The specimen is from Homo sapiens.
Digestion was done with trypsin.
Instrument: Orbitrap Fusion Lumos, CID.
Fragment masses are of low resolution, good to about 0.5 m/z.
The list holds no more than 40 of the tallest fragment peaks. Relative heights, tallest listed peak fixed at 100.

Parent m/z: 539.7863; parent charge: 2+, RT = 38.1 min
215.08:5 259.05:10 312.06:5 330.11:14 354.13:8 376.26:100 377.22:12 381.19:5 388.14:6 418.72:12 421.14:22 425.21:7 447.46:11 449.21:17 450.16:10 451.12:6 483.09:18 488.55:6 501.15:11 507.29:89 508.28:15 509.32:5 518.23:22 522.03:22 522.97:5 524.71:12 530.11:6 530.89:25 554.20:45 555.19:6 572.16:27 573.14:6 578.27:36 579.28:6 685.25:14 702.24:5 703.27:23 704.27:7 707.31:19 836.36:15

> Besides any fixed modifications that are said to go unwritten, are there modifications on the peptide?
Yes. Modification list: a TMT 6/10/11-plex tag on K7.

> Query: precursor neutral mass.
The expression (m/z − 1.00728) × 2 evaluates to 1077.558 Da.

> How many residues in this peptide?
7 residues in total.

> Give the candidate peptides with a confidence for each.
* EIEEAMK(tmt), very high, 99%

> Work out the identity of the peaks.
376.26 (y1+); 507.29 (y2+); 554.20 (b5-H2O+); 578.27 (y3+); 572.16 (b5+); 530.89 (prec-H2O++); 703.27 (b6+); 707.31 (y4+); 483.09 (b4-H2O+); 508.28 (y2+ isotope); 836.36 (y5+); 685.25 (b6-H2O+); 377.22 (y1+ isotope); 418.72 (y5++); 501.15 (b4+); 704.27 (b6+ isotope); 579.28 (y3+ isotope); 573.14 (b5+ isotope); 215.08 (a2+)

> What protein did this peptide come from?
Serine/arginine-rich splicing factor 11 (SRSF11, Q05519), residues 218 to 224.

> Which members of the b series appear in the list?
b4, b5 and b6.